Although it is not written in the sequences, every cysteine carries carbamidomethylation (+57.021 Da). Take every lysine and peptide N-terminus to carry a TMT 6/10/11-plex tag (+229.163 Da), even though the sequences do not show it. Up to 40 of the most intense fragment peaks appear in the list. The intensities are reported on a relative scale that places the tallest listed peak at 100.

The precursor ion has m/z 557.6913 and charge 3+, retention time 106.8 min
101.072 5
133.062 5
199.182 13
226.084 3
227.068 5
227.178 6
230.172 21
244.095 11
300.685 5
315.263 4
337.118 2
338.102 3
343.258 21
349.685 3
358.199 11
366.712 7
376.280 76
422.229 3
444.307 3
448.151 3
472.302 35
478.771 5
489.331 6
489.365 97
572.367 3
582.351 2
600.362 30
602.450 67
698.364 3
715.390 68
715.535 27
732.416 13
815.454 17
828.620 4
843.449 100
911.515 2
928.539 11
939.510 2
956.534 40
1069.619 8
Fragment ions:
* 376.280 = y1
* 489.365 = y2
* 602.450 = y3
* 715.535 = y4
* 828.620 = y5
* 343.258 = b1
* 472.302 = b2
* 600.362 = b3
* 715.390 = b4
* 843.449 = b5
* 956.534 = b6
* 1069.619 = b7
* 582.351 = b3-H2O
* 698.364 = b4-NH3
* 939.510 = b6-NH3
* 315.263 = a1
* 444.307 = a2
* 572.367 = a3
* 815.454 = a5
* 928.539 = a6
* 199.182 = int(LL-CO)
* 227.178 = int(LL)
* 244.095 = int(QD)
* 101.072 = immonium Q
* 230.172 = tag ion
First choice: LEQDQLLLLK [99%]
Molecular formula: C71[13C]8H137N15[15N]2O21
Theoretical neutral mass: 1670.0384 Da
Precursor error: +8.2 ppm
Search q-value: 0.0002
Protein match: Methyl-accepting chemotaxis sensory transducer (Dhaf_4393, B8FVJ6)
Measured neutral mass: 1670.052 Da
Stretches of unproven order: none

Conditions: Material from Desulfitobacterium hafniense DCB-2 was analysed. Sample details: strain: DCB-2; material: cells; extract: OFF-Gel peptide fraction; fraction: 01. Digestion: trypsin. The fragmentation method was HCD, and the measurements were made on Orbitrap Fusion Lumos.